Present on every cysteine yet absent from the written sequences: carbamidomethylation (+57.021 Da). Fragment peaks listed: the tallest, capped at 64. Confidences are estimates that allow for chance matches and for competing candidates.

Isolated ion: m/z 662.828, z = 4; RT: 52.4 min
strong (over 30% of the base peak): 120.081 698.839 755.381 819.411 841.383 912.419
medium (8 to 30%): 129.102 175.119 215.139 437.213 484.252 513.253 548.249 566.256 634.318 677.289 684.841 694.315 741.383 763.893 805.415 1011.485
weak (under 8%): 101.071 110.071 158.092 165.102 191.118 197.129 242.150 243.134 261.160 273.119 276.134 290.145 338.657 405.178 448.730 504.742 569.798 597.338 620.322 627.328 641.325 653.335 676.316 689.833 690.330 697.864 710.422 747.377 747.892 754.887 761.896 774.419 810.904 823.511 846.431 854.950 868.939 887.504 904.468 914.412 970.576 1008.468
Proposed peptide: DRELRPEEIEELQVAFQEFDR 99%
Modifications: none; Calculated mass: 2647.2878 Da; Residues the ladder does not order: D1-E7
Fragment matches: 175.12 [y1 +R], 290.15 [y2 +D], 437.21 [y3 +F], 566.26 [y4 +E], 694.32 [y5 +Q], 841.38 [y6 +F], 912.42 [y7 +A], 1011.49 [y8 +V], 448.73 [b7++], 513.25 [b8++ +E], 569.80 [b9++ +I], 634.32 [b10++ +E], 698.84 [b11++ +E], 755.38 [b12++ +L], 819.41 [b13++ +Q], 868.94 [b14++ +V], 904.47 [b15++ +A], 158.09 [y1-NH3], 273.12 [y2-NH3], 548.25 [y4-H2O], 677.29 [y5-NH3], 338.66 [y5-H2O++], 653.34 [b5-NH3], 1008.47 [b8-NH3], 504.74 [b8-NH3++], 689.83 [b11-H2O++], 690.33 [b11-NH3++], 810.90 [b13-NH3++], 215.14 [EL-CO internal], 242.15 [LQ internal], 243.13 [EL internal], 276.13 [FQ internal], 405.18 [FQE internal], 101.07 [imm(Q)], 120.08 [imm(F)]

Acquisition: The sample: run type: standard. Which fragmentation method? HCD. Origin: chemical peptide synthesis.